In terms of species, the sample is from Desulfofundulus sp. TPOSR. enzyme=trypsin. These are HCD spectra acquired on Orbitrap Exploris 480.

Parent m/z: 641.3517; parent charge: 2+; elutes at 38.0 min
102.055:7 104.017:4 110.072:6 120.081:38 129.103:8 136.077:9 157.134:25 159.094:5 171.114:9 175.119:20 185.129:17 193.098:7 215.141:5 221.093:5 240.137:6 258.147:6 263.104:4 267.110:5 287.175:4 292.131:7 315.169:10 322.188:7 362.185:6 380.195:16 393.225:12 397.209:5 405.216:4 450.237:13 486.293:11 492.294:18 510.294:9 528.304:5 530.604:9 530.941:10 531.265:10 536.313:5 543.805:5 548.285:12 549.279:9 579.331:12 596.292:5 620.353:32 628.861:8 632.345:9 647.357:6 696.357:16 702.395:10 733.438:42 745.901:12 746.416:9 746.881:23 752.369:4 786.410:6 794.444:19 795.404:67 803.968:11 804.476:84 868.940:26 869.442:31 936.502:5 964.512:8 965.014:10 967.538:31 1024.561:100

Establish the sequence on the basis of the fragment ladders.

The precursor ion (m/z 641.3517, charge 2+) has a neutral mass of 1280.689 Da.

y series read C-terminus first; origin at water plus a proton (19.018):
y1 175.119: +156.101 = R
y2 322.188: +147.069 = F
y3 393.225: +71.037 = A
y4 492.294: +99.069 = V
y5 620.353: +128.059 = Q
y6 733.438: +113.085 = L/I
y7 804.476: +71.038 = A
y8 967.538: +163.062 = Y
y9 1024.561: +57.023 = G
Taking the last y ion from MH+ leaves 257.14 = perhaps A + W, or E + K, or R + T (order unknown)

b series, read from the N-terminus, starting from a proton (1.007):
b? 258.147: +257.140 = perhaps E + K, or R + T (order unknown)
b? 315.169: +57.022 = G

Putting the steps together: [257.140]GYALQVAFR. This is not a full sequence. Mass does not tell L from I, so L stands for either.

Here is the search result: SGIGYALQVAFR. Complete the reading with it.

The gap of 257.140 is SGI, calculated 257.138.
Whole peptide: calculated 1280.688 Da, measured 1280.689.

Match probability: 99%
Assignments:
120.081	imm F
136.077	imm Y
157.134	internal AL-CO
171.114	internal GI
175.119	y1
185.129	internal AL
193.098	internal GY-CO
221.093	internal GY
240.137	b3-H2O
258.147	b3
287.175	a4
292.131	internal GYA
315.169	b4
322.188	y2
393.225	y3
405.216	internal IGYA
492.294	y4
620.353	y5
632.345	parent-H2O++
733.438	y6
804.476	y7
967.538	y8
1024.561	y9